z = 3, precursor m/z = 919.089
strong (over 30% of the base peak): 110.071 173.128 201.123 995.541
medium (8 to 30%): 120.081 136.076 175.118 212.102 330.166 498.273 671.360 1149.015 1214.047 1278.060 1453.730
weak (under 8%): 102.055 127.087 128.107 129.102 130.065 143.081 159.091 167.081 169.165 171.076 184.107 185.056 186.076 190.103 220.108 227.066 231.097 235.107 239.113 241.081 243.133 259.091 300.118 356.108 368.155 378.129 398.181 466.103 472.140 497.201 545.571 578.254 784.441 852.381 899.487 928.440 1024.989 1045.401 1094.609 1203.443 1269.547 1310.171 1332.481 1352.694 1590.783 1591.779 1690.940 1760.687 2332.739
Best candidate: SLEEDDFDDVHTEEVPNLPNWVR (confidence 99%)
Modifications: none | Formula: C120H175N31O44 | Monoisotopic mass: 2754.2409 Da | Matched intensity: 78% | Backbone bonds with an ion: 11 of 22 | Protein match: Carboxypeptidase Q (Bm9816, A0A1U7F0Y6) | Taxon: Brugia malayi
Fragment matches:
173.128: a2
995.541: y8
110.071: imm H
201.123: b2
671.360: y5
120.081: imm F
212.102: internal PN
498.273: y8++
175.118: y1
330.166: b3
1453.730: y12
1278.060: y21++
1149.015: y19++
241.081: internal EE-H2O
398.181: internal PNW
239.113: internal HT
259.091: internal EE
102.055: imm E
1352.694: y11
1024.989: y17-H2O++
1094.609: y9
231.097: internal TE
1269.547: y21-NH3++
1591.779: y13 M+1
159.091: imm W
784.441: y6
1590.783: y13
243.133: internal LE
1760.687: b15
852.381: y21+++
378.129: internal DDF
184.107: internal PN-CO
497.201: internal HTEE
368.155: internal HTE

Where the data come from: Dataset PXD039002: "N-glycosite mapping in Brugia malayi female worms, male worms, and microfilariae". Sampled organism(s): Brugia malayi. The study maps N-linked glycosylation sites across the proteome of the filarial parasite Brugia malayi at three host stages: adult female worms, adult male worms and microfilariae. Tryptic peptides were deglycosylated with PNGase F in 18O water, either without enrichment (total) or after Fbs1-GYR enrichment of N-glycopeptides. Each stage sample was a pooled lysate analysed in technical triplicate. Worm lysis in SDS/DTT, FASP trypsin digestion, optional Fbs1-GYR N-glycopeptide enrichment, PNGase F deglycosylation in 18O water; nanoLC C18 (Aurora 25 cm) 180 min gradient, Q Exactive, top-10 stepped-energy HCD, technical triplicates. Experimental condition: material: whole worms; time: adult male; treatment: PNGase F deglycosylation in 18O water; extract: total tryptic peptides (no enrichment). Digestion was done with trypsin. Acquisition instrument: Q Exactive.